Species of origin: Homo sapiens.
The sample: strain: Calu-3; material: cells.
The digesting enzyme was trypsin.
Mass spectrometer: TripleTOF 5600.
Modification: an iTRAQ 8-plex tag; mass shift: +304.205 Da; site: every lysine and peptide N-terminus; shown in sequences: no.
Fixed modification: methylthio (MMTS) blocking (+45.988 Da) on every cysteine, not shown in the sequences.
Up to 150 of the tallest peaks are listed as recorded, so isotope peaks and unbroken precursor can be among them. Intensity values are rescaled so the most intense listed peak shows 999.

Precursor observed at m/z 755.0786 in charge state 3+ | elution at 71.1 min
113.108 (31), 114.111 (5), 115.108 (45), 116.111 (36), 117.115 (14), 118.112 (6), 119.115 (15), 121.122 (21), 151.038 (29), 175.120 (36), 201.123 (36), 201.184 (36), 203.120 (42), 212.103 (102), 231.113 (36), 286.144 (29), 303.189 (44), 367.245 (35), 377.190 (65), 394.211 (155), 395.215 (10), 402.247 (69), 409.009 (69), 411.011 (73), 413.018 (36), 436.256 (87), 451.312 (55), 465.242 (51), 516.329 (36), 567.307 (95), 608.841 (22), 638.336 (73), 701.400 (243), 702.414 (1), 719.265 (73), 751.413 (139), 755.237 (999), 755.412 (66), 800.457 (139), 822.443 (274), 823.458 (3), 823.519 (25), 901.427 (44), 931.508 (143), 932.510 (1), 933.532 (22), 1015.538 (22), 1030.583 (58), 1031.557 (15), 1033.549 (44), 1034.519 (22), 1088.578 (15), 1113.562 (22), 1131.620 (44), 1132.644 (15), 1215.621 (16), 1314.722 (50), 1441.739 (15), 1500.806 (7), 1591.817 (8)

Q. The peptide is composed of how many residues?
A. Number of residues: 19.

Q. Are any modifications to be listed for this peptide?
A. No, none.

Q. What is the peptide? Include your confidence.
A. MMAIAPNVTVMVGELVGAR [0.99]

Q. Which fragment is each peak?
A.
175.12,y1 +R
402.25,y4 +VGA
701.40,y7 +GEL
800.46,y8 +V
931.51,y9 +M
1030.58,y10 +V
1131.62,y11 +T
436.26,b1 +M
567.31,b2 +M
638.34,b3 +A
751.41,b4 +I
822.44,b5 +A
1033.55,b7 +PN
1015.54,b7-H2O
1314.72,b10-H2O
201.12,int. VT
212.10,int. PN
113.11,reporter ion
114.11,reporter ion
115.11,reporter ion
116.11,reporter ion
117.12,reporter ion
118.11,reporter ion
119.12,reporter ion
121.12,reporter ion
932.51,y9 iso1

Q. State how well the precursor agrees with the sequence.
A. The expected m/z is 755.0808, making the error -2.9 ppm.

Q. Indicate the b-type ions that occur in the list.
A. b1, b2, b3, b4, b5 and b7.

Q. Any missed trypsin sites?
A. No missed cleavages.